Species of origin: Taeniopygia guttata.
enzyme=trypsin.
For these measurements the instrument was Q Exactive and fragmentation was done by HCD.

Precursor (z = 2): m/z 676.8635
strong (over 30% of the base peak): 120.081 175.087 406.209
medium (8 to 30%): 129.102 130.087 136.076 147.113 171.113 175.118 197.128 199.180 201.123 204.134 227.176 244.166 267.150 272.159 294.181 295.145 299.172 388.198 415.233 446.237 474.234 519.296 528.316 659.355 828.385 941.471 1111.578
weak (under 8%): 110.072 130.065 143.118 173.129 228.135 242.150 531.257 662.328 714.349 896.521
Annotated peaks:
mz,ion
147.113,y1 +K
294.181,y2 +F
714.349,y6
828.385,y7 +N
941.471,y8 +L
1111.578,y10 +GL
242.150,b3 +GAL
299.172,b4 +G
129.102,y1-H2O
130.087,y1-NH3
120.081,imm(F)
ID: GALGLLNGTFDFK (0.99)
Calculated mass: 1351.7136 Da
Mass error: -0.9 ppm
Share of listed intensity explained: 32%
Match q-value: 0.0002
From protein: SRP receptor subunit alpha (SRPRA, H0YRD2)
Residues: 130-142
Organism: Taeniopygia guttata
Precursor neutral mass: 1351.712 Da
Residues whose order the peaks leave open: G1-L3, G8-D11